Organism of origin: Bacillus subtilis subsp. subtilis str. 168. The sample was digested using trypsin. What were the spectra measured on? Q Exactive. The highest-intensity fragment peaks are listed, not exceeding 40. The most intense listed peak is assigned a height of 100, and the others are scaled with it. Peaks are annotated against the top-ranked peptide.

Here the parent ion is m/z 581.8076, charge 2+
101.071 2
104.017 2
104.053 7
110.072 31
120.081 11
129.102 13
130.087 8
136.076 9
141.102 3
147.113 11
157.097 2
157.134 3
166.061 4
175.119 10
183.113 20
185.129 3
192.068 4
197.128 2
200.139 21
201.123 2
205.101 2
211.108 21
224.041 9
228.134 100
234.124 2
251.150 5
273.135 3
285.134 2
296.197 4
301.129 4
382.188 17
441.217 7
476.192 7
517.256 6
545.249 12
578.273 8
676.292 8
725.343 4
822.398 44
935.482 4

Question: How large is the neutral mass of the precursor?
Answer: 1161.601 Da; that is (m/z − 1.00728) times 2.

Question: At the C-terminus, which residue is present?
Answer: K, lysine.

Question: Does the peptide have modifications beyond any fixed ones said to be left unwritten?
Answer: No modifications to list.

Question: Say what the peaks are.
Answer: y1 = 147.113, y3 = 441.217, y4 = 578.273, y5 = 725.343, y6 = 822.398, y7 = 935.482, b2 = 228.134, y1-H2O = 129.102, y1-NH3 = 130.087, b2-NH3 = 211.108, a2 = 200.139, internal-HY-CO = 273.135, internal-FH = 285.134, internal-HY = 301.129, internal-PFH = 382.188, internal-PFHY = 545.249, internal-PFHYM = 676.292, immonium M = 104.053, immonium H = 110.072, immonium F = 120.081, immonium Y = 136.076

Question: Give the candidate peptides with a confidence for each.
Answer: LNIPFHYMK
ID confidence: confident, 99%

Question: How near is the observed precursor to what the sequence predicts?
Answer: Calc. m/z 581.8075, error +0.1 ppm.

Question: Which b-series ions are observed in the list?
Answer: b2.

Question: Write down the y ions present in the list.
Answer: y1, y3, y4, y5, y6 and y7.